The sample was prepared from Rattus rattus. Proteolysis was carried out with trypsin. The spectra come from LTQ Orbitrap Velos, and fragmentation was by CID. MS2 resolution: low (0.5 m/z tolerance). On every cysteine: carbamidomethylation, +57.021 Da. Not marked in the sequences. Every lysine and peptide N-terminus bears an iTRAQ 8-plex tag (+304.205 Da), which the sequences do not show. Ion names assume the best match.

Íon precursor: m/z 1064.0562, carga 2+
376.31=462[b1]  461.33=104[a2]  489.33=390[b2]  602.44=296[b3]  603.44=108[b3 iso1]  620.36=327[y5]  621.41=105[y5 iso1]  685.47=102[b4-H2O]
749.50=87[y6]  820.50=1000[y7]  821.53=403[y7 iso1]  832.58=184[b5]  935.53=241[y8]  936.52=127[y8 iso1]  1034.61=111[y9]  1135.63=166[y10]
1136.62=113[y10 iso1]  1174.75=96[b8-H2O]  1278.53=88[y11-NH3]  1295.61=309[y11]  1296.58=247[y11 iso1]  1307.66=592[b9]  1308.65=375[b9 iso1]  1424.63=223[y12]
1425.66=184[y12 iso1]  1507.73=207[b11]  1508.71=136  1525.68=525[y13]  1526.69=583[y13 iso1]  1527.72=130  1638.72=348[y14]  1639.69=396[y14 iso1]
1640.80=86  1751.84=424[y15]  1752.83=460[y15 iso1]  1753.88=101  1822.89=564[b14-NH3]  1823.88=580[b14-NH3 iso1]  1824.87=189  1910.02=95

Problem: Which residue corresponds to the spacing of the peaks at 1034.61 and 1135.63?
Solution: With a residue mass of 101.05, threonine (T) matches the gap of 101.02.

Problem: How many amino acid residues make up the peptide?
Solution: Residue count: 16.

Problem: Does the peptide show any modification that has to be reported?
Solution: Negative.

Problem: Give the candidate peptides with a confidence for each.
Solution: ALLTECTVDAEAFNLR
Confidence in the match: confident, 99%

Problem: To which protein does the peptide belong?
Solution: Ankyrin repeat and FYVE domain containing 1 (Ankfy1, A0A8I5Y6Q8, Rattus norvegicus), residues 1000 to 1015 (other genes whose proteins hold it: 1).

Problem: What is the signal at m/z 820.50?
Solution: Ion: y7. m/z: 820.50. Corresponds to the last 7 residues (AEAFNLR), charge 1+.